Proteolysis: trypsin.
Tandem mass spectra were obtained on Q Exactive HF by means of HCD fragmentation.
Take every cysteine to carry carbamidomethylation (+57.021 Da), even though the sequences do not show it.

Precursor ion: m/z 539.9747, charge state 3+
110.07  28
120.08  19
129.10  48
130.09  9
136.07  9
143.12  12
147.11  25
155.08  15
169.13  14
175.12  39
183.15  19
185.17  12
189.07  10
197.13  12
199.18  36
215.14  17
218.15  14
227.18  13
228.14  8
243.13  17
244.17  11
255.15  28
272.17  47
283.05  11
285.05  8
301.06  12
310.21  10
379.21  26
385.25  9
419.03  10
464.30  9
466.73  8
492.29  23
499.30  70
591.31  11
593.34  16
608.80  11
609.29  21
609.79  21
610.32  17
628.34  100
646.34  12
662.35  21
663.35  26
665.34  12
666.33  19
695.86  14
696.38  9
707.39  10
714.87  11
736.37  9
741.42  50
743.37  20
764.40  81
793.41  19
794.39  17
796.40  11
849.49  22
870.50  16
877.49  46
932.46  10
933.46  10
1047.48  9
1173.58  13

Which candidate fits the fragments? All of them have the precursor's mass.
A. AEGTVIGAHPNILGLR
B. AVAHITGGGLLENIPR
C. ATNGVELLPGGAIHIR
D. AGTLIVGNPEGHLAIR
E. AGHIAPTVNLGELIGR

Candidate B, AVAHITGGGLLENIPR.

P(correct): 99%
Assigned peaks: {"y_5": 628.34, "b_9": 764.40, "y_4": 499.30, "y_6": 741.42, "y_2": 272.17, "b_10": 877.49, "y_1": 175.12, "imm(H)": 110.07, "y_2-NH3": 255.15, "b_4": 379.21, "b_5": 492.29, "a_10": 849.49, "y_5-H2O": 610.32, "int(IT)": 215.14, "int(LE)": 243.13, "b_6": 593.34, "int(IT-H2O)": 197.13, "a_2": 143.12, "b_8": 707.39, "y_3": 385.25, "a_5": 464.30}